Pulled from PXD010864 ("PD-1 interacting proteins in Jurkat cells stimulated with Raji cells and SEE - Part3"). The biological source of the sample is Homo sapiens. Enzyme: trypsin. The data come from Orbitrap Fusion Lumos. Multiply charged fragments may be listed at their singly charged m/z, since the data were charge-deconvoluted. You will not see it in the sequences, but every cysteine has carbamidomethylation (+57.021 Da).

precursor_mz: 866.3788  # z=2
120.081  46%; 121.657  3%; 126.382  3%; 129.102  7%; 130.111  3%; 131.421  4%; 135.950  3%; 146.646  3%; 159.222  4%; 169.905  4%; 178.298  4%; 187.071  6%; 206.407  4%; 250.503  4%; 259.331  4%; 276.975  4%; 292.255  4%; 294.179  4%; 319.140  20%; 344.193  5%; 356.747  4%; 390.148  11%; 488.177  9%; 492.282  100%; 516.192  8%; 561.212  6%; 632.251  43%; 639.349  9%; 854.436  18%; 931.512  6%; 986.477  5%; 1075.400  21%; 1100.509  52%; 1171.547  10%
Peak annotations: 120.081 is imm. F | 129.102 is y1-H2O | 187.071 is AD internal | 294.179 is y2 | 319.140 is FGN internal | 390.148 is b3 | 492.282 is y4 | 561.212 is b5 | 632.251 is b6 | 639.349 is y5 | 854.436 is y7 | 1075.400 is b10-H2O | 1100.509 is y9 | 1171.547 is y10
Peptide call: [Gln->pyro-Glu]-QMFGNADMNTFPTFK - 99%
Monoisotopic mass: 1730.7433 Da
Share of listed intensity explained: 80%
Species: Homo sapiens
Neutral mass: 1730.743 Da